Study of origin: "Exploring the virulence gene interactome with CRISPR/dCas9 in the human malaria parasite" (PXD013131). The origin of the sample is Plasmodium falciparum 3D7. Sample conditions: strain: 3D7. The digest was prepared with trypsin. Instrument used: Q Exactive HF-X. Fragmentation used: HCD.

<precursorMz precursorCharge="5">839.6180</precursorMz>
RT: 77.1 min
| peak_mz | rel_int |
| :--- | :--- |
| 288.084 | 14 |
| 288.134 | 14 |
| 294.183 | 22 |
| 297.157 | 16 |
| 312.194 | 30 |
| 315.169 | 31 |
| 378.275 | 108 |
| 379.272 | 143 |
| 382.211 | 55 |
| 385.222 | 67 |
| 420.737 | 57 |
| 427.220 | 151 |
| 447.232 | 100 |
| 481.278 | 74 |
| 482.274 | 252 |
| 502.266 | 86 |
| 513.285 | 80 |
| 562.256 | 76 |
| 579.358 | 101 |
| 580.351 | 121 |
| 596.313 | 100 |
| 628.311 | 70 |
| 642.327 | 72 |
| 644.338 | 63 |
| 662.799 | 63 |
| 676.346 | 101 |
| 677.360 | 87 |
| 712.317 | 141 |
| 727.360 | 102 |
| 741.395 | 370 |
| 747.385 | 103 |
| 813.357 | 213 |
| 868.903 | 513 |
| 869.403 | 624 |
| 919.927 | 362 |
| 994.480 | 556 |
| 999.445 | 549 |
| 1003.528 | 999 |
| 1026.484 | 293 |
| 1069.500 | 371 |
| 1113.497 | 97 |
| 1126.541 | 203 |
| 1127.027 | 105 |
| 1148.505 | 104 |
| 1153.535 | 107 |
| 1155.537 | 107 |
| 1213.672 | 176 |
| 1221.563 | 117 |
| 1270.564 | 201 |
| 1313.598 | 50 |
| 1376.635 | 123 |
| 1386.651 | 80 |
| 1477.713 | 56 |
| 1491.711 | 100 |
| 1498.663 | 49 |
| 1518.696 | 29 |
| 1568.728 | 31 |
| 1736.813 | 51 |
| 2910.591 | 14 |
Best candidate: VPYPNGIVYPLPLTDIHNSLAADNDKNSYGDLMNPHTK 90%
Modifications: none
Explained intensity: 39%
Bonds covered: 10 of 37
Protein match: Merozoite surface protein 1 (MSP1, Q8I0U8)
Measured neutral mass: 4193.054 Da
Residues the ladder does not order: V1-G6, V8-Y9, P10-L11, P12-I16, H17-K26, N27-L32, H36-K38
Assigned peaks: b9 (1003.528), y27+++ (994.480), b7 (741.395), y4 (482.274), b11 (1213.672), int PLTD (427.220), y12 (1376.635), y22++ (1221.563), y6 (727.360), y5 (596.313), int PLTDIH (677.360), int PNGIV (481.278), int PYPNGI (642.327), b6 (628.311), y3 (385.222), int PNGIVY (644.338), int PNGI (382.211), int NSL (315.169), int PLT (312.194), int PLT-H2O (294.183), int NSL-H2O (297.157)